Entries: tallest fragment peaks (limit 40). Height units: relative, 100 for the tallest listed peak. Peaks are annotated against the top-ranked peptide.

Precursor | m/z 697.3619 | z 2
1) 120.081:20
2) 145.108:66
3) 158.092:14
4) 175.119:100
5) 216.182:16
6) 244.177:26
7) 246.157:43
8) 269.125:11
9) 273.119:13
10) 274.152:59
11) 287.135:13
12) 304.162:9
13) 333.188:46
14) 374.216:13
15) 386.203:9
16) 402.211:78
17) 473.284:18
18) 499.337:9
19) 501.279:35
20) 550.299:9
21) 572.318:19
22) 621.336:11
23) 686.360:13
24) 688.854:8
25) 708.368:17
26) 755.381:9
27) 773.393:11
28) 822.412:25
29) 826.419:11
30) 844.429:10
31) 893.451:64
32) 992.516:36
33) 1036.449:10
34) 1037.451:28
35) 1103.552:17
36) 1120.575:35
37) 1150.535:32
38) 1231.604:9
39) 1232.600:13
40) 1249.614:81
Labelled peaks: 120.08 immonium F; 145.11 whole tag; 158.09 y1-NH3; 175.12 y1; 246.16 a1; 273.12 ANS internal; 274.15 b1; 287.14 y2-NH3; 304.16 y2; 374.22 a2; 386.20 y3-NH3; 402.21 b2; 473.28 a3; 501.28 b3; 550.30 y4; 572.32 b4; 621.34 y5; 686.36 b5; 688.85 parent-NH3²⁺; 708.37 y6; 755.38 b6-H2O; 773.39 b6; 822.41 y7; 826.42 b7-H2O; 844.43 b7; 893.45 y8; 992.52 y9; 1103.55 y10-NH3; 1120.58 y10
First choice: (itraq4)-EQVANSAFVER - 99%
Mods: an iTRAQ 4-plex tag on the N-terminus; Elemental formula: C57[13C]3H96N17[15N]O20; Theoretical neutral mass: 1392.7119 Da; Explained intensity: 74%; Cleavages seen: 9 of 10; Taxon: Mus musculus

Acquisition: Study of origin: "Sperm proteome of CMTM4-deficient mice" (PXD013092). The sample was taken from Mus musculus. Recorded for this sample: material: sperm; itraq mix: Cmtm4 knockout and wild type. Enzyme: trypsin. MS/MS acquired on Q Exactive.